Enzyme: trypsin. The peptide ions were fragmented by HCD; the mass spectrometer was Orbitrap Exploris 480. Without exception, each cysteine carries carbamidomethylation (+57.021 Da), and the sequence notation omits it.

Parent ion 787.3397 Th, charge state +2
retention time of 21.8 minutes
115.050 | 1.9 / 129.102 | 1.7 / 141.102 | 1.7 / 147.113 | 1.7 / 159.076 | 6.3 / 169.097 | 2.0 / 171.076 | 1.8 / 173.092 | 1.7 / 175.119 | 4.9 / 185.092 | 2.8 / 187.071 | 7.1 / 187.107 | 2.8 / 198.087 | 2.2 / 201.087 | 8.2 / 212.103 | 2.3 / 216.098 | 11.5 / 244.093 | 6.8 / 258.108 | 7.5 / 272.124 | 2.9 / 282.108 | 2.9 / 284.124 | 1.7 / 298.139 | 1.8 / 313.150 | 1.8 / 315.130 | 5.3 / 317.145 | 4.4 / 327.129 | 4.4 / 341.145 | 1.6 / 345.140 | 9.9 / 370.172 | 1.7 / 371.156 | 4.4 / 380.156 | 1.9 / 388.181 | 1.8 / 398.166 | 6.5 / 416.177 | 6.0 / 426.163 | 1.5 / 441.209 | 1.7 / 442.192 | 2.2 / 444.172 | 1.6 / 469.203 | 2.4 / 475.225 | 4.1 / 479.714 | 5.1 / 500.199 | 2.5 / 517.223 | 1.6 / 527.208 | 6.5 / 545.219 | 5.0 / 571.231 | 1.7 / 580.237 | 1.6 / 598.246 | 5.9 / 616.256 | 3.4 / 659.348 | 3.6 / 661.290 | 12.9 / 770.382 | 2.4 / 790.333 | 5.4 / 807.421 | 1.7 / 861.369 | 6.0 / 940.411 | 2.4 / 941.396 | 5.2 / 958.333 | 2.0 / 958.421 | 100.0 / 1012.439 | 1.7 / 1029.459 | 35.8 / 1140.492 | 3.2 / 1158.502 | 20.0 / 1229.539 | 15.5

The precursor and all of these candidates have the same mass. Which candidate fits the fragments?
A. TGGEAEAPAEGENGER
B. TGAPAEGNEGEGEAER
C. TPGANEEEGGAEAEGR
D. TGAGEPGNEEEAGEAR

A. b and y ions that find a matching peak: 16 for A, 2 for B, 2 for C and 4 for D.

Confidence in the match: 0.99
Interpreted peaks:
958.421	y9
1029.459	y10
1158.502	y11
1229.539	y12
661.290	y6
216.098	b3
345.140	b4
201.087	internal-EA
258.108	internal-GEA
187.071	internal-GE
244.093	internal-EN
398.166	b5-H2O
527.208	b6-H2O
159.076	b2
861.369	y8
416.177	b5
598.246	b7-H2O
790.333	y7
315.130	internal-GGEA
941.396	y9-NH3
479.714	y9^2+
545.219	b6
175.119	y1
317.145	a4
327.129	b4-H2O
475.225	y4
616.256	b7
1140.492	y11-H2O
272.124	internal-AEA
940.411	y9-H2O
198.087	b3-H2O
169.097	internal-AP
115.050	internal-GG
388.181	a5
298.139	internal-EAP
141.102	internal-AP-CO
1012.439	y10-NH3
173.092	internal-EA-CO
517.223	a6